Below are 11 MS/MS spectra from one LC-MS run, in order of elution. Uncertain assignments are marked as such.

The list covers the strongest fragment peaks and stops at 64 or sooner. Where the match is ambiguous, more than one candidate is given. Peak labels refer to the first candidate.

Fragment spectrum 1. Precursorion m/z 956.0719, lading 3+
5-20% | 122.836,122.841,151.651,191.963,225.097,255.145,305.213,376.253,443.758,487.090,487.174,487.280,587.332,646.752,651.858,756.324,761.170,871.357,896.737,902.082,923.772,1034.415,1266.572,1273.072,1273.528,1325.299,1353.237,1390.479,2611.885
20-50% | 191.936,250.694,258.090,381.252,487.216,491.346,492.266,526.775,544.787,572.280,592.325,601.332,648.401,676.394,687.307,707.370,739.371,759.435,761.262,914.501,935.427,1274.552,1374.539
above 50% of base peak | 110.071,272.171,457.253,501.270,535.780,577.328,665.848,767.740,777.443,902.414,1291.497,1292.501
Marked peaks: 272.171 y2, 457.253 y4, 572.280 y5, 687.307 y6, 577.328 b3, 676.394 b4, 777.443 b5, 914.501 b6, 501.270 b7++, 544.787 b8++, 601.332 b9++, 665.848 b10++, 739.371 b11++, 255.145 y2-NH3, 756.324 y7-H3PO4, 871.357 y8-H3PO4, 1034.415 y9-H3PO4, 1291.497 y11-H3PO4, 759.435 b5-H2O, 492.266 b7-H2O++, 535.780 b8-H2O++, 592.325 b9-H2O++, 648.401 a4, 225.097 internal-HS, 258.090 internal-PC[Carbamidomethyl], 110.071 immonium H, 305.213 cleaved tag, 1292.501 y11-H3PO4 isotope
Interpretation: [TMTpro]-GSQVTHSSLEM[Oxidation]PC[Carbamidomethyl]YDS[Phospho]DDANPR
How sure: 99%
PTMs: a TMTpro tag on the N-terminus, oxidation on M11, carbamidomethylation on C13 and phosphorylation on S16
Calculated monoisotopic mass: 2865.1907 Da
Precursor error: +1.1 ppm
Share of listed intensity explained: 59%
Organism: Mus musculus
Observed mass: 2865.194 Da
Residues whose order the peaks leave open: G1-Q3, P12-S16, A19-N20, P21-R22

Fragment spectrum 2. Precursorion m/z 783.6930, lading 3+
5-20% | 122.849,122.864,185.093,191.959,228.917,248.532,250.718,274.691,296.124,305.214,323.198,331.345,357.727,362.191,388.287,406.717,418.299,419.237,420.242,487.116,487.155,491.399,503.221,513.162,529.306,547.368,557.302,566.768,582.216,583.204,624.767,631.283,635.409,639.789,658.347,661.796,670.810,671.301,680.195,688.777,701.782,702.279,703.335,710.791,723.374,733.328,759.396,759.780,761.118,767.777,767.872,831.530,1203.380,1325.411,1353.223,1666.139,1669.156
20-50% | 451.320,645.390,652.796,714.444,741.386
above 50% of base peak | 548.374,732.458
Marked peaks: 451.320 y1, 548.374 y2, 274.691 y2++, 635.409 y3, 732.458 y4, 831.530 y5, 420.242 b1, 557.302 b2, 658.347 b3, 759.780 b10++, 714.444 y4-H2O, 357.727 y4-H2O++, 741.386 b4-H3PO4, 503.221 b6-H3PO4++, 624.767 b8-H3PO4++, 710.791 b10-H3PO4++, 529.306 a2, 185.093 internal-PS, 680.195 internal-PS[Phospho]ENGD, 305.214 cleaved tag
Interpretation: [TMTpro]-DHTT[Phospho]PS[Phospho]ENGDVPSPK[TMTpro]
How sure: 98%
PTMs: a TMTpro tag on the N-terminus, phosphorylation on T4, phosphorylation on S6 and a TMTpro tag on K15
Calculated monoisotopic mass: 2348.0584 Da
Precursor error: -0.5 ppm
Share of listed intensity explained: 50%
Observed mass: 2348.057 Da
Residues whose order the peaks leave open: T4-D10

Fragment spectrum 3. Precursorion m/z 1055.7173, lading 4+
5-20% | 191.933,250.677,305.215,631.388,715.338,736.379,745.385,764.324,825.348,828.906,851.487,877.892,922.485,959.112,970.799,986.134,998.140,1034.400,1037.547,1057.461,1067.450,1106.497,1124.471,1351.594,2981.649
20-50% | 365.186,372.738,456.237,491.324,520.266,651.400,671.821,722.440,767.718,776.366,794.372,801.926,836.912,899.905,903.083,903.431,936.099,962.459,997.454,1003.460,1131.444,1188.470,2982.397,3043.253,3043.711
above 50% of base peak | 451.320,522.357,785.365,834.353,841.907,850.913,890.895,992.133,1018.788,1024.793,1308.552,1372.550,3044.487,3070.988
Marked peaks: 451.320 y1, 522.357 y2, 651.400 y3, 722.440 y4, 851.487 y5, 1037.547 y7, 997.454 b12++, 776.366 b5-H3PO4, 305.215 cleaved tag
Interpretation: [TMTpro]-EGS[Phospho]SEK[TMTpro]DEGEQEEEEGETEAEGEGEEAEAK[TMTpro]
How sure: 45%
Runners-up: [TMTpro]-EGSSEK[TMTpro]DEGEQEEEEGET[Phospho]EAEGEGEEAEAK[TMTpro] 25%; [TMTpro]-EGSS[Phospho]EK[TMTpro]DEGEQEEEEGETEAEGEGEEAEAK[TMTpro] 20%
Organism: Mus musculus
Observed mass: 4218.840 Da

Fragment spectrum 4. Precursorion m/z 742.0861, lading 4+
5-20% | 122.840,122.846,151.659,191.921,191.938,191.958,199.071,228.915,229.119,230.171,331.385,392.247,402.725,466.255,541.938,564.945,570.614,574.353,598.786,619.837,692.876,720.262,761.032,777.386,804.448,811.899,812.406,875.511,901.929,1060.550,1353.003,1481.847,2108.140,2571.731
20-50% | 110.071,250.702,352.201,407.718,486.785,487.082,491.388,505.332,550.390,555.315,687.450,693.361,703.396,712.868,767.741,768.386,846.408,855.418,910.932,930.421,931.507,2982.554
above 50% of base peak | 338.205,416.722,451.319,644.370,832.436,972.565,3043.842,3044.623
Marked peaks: 451.319 y1, 550.390 y2, 687.450 y3, 875.511 y5, 972.565 y6, 486.785 y6++, 555.315 y7++, 619.837 y8++, 712.868 y10++, 777.386 y11++, 392.247 b1, 505.332 b2, 930.421 b5, 768.386 y11-H2O++, 811.899 y12-H3PO4++, 855.418 y13-H3PO4++, 574.353 b3-H3PO4, 703.396 b4-H3PO4, 832.436 b5-H3PO4, 931.507 b6-H3PO4, 1060.550 b7-H3PO4, 229.119 internal-EV, 110.071 immonium H, 812.406 y12-H3PO4++ isotope
Interpretation: [TMTpro]-SLS[Phospho]EEVESS[Phospho]EGEEHPGMHVK[TMTpro]
How sure: 80%
Runners-up: [TMTpro]-SLS[Phospho]EEVES[Phospho]SEGEEHPGMHVK[TMTpro] 15%
Organism: Mus musculus
Observed mass: 2964.315 Da

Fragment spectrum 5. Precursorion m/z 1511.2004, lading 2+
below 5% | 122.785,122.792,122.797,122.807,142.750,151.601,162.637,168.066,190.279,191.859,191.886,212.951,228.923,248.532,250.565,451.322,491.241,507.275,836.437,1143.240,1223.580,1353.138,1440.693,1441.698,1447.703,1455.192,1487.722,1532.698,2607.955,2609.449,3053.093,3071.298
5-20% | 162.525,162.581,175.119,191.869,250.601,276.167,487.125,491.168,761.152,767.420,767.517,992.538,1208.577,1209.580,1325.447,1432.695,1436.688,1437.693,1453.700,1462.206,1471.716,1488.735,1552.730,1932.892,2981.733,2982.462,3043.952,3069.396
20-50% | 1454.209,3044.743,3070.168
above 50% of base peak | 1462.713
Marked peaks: 175.119 y1, 276.167 y2, 1208.577 y12, 1436.688 y14, 507.275 b2, 836.437 b5, 992.538 b6, 1487.722 b11-H3PO4, 1462.206 precursor-H3PO4++, 1437.693 y14 isotope, 1488.735 b11-H3PO4 isotope
Interpretation: [TMTpro]-SDISERPS[Phospho]VDDVESETGSTGALETR
How sure: 90%
PTMs: a TMTpro tag on the N-terminus and phosphorylation on S8
Calculated monoisotopic mass: 3020.3784 Da
Precursor error: +2.6 ppm
Share of listed intensity explained: 14%
Observed mass: 3020.386 Da
Residues whose order the peaks leave open: S1-D2, I3-E5, P7-D11, V12-E13, S14-E23

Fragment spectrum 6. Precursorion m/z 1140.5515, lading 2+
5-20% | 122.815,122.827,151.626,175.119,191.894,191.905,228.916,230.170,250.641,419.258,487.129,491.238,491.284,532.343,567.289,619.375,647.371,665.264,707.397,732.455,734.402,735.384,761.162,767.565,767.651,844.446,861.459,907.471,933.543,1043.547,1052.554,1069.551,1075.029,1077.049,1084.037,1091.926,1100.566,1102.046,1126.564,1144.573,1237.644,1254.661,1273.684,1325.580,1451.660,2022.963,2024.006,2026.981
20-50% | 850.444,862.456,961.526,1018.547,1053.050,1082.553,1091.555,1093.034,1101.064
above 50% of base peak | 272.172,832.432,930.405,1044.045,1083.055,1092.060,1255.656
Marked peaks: 175.119 y1, 272.172 y2, 707.397 y7, 907.471 y9, 419.258 b1, 532.343 b2, 619.375 b3, 732.455 b4, 1091.555 precursor-H3PO4++, 1092.060 precursor-H3PO4++ isotope
Interpretation: [TMTpro]-NISLS[Phospho]SEEEAEGLAGHPR
How sure: 60%
Runners-up: [TMTpro]-NISLSS[Phospho]EEEAEGLAGHPR 30%
Organism: Mus musculus
Observed mass: 2279.088 Da

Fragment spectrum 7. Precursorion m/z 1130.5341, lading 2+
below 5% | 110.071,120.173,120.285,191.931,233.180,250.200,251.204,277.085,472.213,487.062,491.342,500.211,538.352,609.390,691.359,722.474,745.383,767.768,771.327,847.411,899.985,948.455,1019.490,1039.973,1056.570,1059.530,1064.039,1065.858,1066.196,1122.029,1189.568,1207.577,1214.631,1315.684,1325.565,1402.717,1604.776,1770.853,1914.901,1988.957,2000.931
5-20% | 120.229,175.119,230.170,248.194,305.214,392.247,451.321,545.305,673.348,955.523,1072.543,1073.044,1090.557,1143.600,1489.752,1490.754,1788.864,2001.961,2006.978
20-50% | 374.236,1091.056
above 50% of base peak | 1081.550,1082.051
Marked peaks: 175.119 y1, 545.305 y4, 745.383 y6, 955.523 y8, 1056.570 y9, 1143.600 y10, 1214.631 y11, 1315.684 y12, 1402.717 y13, 1489.752 y14, 1604.776 y15, 1788.864 y17, 472.213 b1, 771.327 b4, 1770.853 y17-H2O, 673.348 b4-H3PO4, 847.411 b6-H3PO4, 948.455 b7-H3PO4, 1019.490 b8-H3PO4, 1207.577 b10-H3PO4, 1081.550 precursor-H3PO4++, 1122.029 precursor-NH3++, 305.214 cleaved tag, 1082.051 precursor-H3PO4++ isotope, 1490.754 y14 isotope
Interpretation: [TMTpro]-S[Phospho]PSDSSTASTPIAEQIER
How sure: 99%
PTMs: a TMTpro tag on the N-terminus and phosphorylation on S1
Calculated monoisotopic mass: 2259.0592 Da
Precursor error: -2.5 ppm
Share of listed intensity explained: 58%
Organism: Mus musculus
Observed mass: 2259.054 Da
Residues whose order the peaks leave open: P2-S3, P11-I12, A13-E14, Q15-E17

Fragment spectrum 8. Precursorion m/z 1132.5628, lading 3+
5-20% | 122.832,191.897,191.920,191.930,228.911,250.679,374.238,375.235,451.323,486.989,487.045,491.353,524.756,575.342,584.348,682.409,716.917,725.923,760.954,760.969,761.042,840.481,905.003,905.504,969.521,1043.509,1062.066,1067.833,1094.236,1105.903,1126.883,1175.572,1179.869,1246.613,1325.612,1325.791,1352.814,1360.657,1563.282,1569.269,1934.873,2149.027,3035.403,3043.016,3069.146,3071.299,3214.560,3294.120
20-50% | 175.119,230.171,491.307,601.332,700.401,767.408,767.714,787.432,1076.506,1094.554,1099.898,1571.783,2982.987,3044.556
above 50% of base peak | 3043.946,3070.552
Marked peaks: 175.119 y1, 375.235 y3, 700.401 y6, 787.432 y7, 1076.506 y9, 1175.572 y10, 1246.613 y11, 1360.657 y12, 1934.873 y18, 2149.027 y20, 575.342 b5-H3PO4++, 682.409 b7-H3PO4++, 725.923 b8-H3PO4++, 840.481 b11-H3PO4++, 905.003 b12-H3PO4++, 969.521 b13-H3PO4++, 1062.066 b15-H3PO4++, 1099.898 precursor-H3PO4+++, 1126.883 precursor-NH3+++, 905.504 b12-H3PO4++ isotope
Interpretation: [TMTpro]-S[Phospho]VK[TMTpro]EDTLSTGAEENAVC[Carbamidomethyl]ESPVETVR
How sure: 80%
Runners-up: [TMTpro]-SVK[TMTpro]EDT[Phospho]LSTGAEENAVC[Carbamidomethyl]ESPVETVR 20%
Organism: Mus musculus
Observed mass: 3394.667 Da

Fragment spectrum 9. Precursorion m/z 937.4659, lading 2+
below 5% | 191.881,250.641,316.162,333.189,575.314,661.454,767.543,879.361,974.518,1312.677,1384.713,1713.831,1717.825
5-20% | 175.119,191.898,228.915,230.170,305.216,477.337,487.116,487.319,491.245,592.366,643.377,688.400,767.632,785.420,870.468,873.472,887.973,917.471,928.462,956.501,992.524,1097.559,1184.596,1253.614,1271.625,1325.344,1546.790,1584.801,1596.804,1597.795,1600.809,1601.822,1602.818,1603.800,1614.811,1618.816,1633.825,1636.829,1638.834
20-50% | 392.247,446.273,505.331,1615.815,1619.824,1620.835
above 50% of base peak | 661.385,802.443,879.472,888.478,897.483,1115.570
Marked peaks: 175.119 y1, 333.189 y3, 446.273 y4, 575.314 y5, 688.400 y6, 802.443 y7, 917.471 y8, 1115.570 y10, 392.247 b1, 505.331 b2, 592.366 b3, 316.162 y3-NH3, 785.420 y7-NH3, 1097.559 y10-H2O, 1184.596 y11-H3PO4, 1271.625 y12-H3PO4, 1384.713 y13-H3PO4, 487.319 b2-H2O, 661.385 b4-H3PO4, 974.518 b7-H3PO4, 477.337 a2, 888.478 precursor-H3PO4++, 928.462 precursor-H2O++, 305.216 cleaved tag
Interpretation: [TMTpro]-SLSS[Phospho]PTDNLELSAR
How sure: 99%
PTMs: a TMTpro tag on the N-terminus and phosphorylation on S4
Calculated monoisotopic mass: 1872.9155 Da
Precursor error: +0.9 ppm
Share of listed intensity explained: 49%
Organism: Mus musculus
Observed mass: 1872.917 Da
Residues whose order the peaks leave open: P5-T6, S12-A13

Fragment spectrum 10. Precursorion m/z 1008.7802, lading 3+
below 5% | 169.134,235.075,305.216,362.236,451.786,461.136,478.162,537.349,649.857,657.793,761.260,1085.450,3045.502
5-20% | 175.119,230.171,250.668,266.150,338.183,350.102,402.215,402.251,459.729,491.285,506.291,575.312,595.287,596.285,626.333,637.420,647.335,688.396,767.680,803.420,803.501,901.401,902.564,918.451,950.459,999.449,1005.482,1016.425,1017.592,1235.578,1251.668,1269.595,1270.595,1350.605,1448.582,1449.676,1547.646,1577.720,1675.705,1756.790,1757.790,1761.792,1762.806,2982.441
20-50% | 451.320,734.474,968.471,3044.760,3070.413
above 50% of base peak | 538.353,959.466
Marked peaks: 451.320 y1, 538.353 y2, 637.420 y3, 734.474 y4, 506.291 b2, 901.401 b5, 1016.425 b6, 1448.582 b10, 1547.646 b11, 1675.705 b12, 803.501 y5-H3PO4, 402.251 y5-H3PO4++, 902.564 y6-H3PO4, 451.786 y6-H3PO4++, 1017.592 y7-H3PO4, 1251.668 y9-H3PO4, 626.333 y9-H3PO4++, 575.312 b3-H3PO4, 688.396 b4-H3PO4, 803.420 b5-H3PO4, 918.451 b6-H3PO4, 1005.482 b7-H3PO4, 1085.450 b7-H2O, 1235.578 b9-H3PO4, 1350.605 b10-H3PO4, 1449.676 b11-H3PO4, 1577.720 b12-H3PO4, 235.075 internal-SM[Oxidation], 350.102 internal-SM[Oxidation]D, 478.162 internal-QSM[Oxidation]D, 305.216 cleaved tag
Interpretation: [TMTpro]-SNS[Phospho]LDDSTEDVQSM[Oxidation]DVS[Phospho]PVSK[TMTpro]
How sure: 95%
PTMs: a TMTpro tag on the N-terminus, phosphorylation on S3, oxidation on M14, phosphorylation on S17 and a TMTpro tag on K21
Calculated monoisotopic mass: 3023.3217 Da
Precursor error: -1.0 ppm
Share of listed intensity explained: 45%
Organism: Mus musculus
Observed mass: 3023.319 Da
Residues whose order the peaks leave open: S1-N2, S3-D5, S7-D10, S13-S17

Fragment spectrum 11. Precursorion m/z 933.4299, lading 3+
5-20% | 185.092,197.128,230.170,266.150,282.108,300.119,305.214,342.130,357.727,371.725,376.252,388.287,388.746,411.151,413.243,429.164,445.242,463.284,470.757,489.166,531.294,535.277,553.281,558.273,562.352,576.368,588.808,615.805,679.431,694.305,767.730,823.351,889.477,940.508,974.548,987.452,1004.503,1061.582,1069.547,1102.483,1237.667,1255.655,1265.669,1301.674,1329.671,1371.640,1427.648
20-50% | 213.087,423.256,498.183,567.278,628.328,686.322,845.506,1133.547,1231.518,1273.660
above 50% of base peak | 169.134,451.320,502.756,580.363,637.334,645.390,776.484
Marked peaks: 451.320 y1, 580.363 y2, 679.431 y3, 776.484 y4, 388.746 y4++, 1371.640 y9, 686.322 y9++, 376.252 b1, 463.284 b2, 576.368 b3, 987.452 b6, 1102.483 b7, 1231.518 b8, 1427.648 b10, 562.352 y2-H2O, 845.506 y5-H3PO4, 423.256 y5-H3PO4++, 974.548 y6-H3PO4, 1061.582 y7-H3PO4, 531.294 y7-H3PO4++, 588.808 y8-H3PO4++, 1273.660 y9-H3PO4, 637.334 y9-H3PO4++, 645.390 b4-H3PO4, 889.477 b6-H3PO4, 1004.503 b7-H3PO4, 1133.547 b8-H3PO4, 1329.671 b10-H3PO4, 169.134 internal-PV-CO, 185.092 internal-PD-CO, 197.128 internal-PV, 213.087 internal-PD, 282.108 internal-PDS-H2O, 300.119 internal-PDS, 342.130 internal-DEP, 429.164 internal-PDSE, 489.166 internal-PM[Oxidation]DE, 305.214 cleaved tag
Interpretation: [TMTpro]-ASLS[Phospho]PM[Oxidation]DEPVPDSES[Phospho]PVEK[TMTpro]
How sure: 98%
PTMs: a TMTpro tag on the N-terminus, phosphorylation on S4, oxidation on M6, phosphorylation on S15 and a TMTpro tag on K19
Calculated monoisotopic mass: 2797.2667 Da
Precursor error: +0.4 ppm
Share of listed intensity explained: 72%
Organism: Mus musculus
Observed mass: 2797.268 Da
Residues whose order the peaks leave open: S4-M6, P9-V10, P11-S15

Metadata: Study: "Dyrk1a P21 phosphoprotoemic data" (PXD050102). Species: Mus musculus. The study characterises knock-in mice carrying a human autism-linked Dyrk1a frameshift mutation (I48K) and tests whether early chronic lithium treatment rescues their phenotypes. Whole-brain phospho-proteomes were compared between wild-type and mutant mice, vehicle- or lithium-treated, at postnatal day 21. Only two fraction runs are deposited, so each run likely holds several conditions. The sample: material: whole brain; time: postnatal day 21; extract: phosphopeptide immunoaffinity enrichment. Digestion of the proteins employed trypsin. Spectra were recorded on Orbitrap Fusion using HCD fragmentation.